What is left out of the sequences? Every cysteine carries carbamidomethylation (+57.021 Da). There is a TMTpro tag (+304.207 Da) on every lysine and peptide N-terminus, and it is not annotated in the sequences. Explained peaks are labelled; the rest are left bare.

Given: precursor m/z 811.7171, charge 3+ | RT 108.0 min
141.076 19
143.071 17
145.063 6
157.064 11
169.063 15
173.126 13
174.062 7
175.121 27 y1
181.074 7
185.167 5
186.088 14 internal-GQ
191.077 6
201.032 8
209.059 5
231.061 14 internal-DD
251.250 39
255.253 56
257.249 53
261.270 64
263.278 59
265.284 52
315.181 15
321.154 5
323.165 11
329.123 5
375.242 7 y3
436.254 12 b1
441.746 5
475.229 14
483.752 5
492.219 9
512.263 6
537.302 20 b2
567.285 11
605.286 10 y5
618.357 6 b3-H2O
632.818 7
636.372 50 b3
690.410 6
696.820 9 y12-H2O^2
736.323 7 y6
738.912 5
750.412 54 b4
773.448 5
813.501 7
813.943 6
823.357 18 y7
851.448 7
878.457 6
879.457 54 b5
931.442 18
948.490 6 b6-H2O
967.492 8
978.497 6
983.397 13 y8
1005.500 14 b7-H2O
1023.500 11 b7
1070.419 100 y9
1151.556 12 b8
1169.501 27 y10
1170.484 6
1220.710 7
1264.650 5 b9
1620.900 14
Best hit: MTVNESGQLVSCSMDDTVR (confident)
Modifications: only the fixed ones; Formula: C91[13C]7H166N26[15N]2O37S3; Theoretical neutral mass: 2432.1306 Da; Precursor error: -0.5 ppm; Share of listed intensity explained: 43%; Bond coverage: 15 of 18; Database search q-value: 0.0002; Neutral mass: 2432.129 Da

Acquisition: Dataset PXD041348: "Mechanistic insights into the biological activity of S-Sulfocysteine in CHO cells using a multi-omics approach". Sample species: Cricetulus griseus. Conditions of this sample: run type: fraction series; strain: CHO-K1 GS; material: cells; extract: tryptic peptides, high pH reversed-phase fraction; fraction: fraction 2. The proteins underwent trypsin digestion. Tandem mass spectra were obtained on timsTOF Pro.